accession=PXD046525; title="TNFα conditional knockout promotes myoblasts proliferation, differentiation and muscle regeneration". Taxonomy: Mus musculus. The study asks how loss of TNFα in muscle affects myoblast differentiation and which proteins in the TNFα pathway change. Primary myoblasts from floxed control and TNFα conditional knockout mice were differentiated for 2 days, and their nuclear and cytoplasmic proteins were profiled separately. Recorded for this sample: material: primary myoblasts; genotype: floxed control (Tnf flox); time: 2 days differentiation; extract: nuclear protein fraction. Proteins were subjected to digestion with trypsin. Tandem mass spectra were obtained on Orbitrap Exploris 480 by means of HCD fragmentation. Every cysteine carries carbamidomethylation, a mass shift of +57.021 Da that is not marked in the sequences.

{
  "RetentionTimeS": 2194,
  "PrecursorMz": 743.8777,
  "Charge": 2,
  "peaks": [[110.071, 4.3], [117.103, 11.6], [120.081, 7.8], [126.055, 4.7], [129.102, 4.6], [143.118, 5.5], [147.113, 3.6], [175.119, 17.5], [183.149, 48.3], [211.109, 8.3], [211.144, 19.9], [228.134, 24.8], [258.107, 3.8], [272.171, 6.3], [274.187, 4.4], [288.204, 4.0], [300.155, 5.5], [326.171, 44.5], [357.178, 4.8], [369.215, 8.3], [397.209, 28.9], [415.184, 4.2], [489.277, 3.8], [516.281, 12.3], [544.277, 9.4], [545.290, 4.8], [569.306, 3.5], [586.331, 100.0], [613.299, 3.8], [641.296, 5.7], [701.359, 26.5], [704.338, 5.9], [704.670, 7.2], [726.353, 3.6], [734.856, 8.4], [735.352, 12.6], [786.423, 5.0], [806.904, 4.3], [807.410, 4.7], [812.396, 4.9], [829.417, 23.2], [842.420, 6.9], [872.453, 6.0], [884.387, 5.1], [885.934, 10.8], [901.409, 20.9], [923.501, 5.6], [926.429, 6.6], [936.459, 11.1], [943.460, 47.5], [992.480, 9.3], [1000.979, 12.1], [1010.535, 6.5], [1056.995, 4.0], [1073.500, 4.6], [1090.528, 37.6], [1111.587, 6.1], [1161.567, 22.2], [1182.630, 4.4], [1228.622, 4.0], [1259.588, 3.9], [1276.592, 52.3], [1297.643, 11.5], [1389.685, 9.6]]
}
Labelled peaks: 120.081 (immonium F); 175.119 (y1); 183.149 (a2); 211.144 (b2); 228.134 (internal-QV); 274.187 (y2); 300.155 (internal-LDA); 326.171 (b3); 369.215 (a4); 397.209 (b4); 489.277 (y4); 516.281 (a5); 544.277 (b5); 569.306 (y5-NH3); 586.331 (y5); 641.296 (b6-NH3); 701.359 (y6); 735.352 (precursor-NH3^2+); 812.396 (y7-NH3); 829.417 (y7); 884.387 (b8-NH3); 901.409 (b8); 926.429 (y8-NH3); 943.460 (y8); 1073.500 (y9-NH3); 1090.528 (y9); 1161.567 (y10); 1276.592 (y11); 1389.685 (y12)
Ranked matches:
#1 PLDAFNQDPSQVR	0.90
Formula: C64H99N19O22
Calculated mass: 1485.7212 Da
Mass error: +13.2 ppm
Explained intensity: 74%
Cleavages seen: 11 of 12
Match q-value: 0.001
Protein: Xin actin-binding repeat-containing protein 1 (Xirp1, O70373)
Protein positions: 277-289
Protein's organism: Mus musculus
Measured neutral mass: 1485.741 Da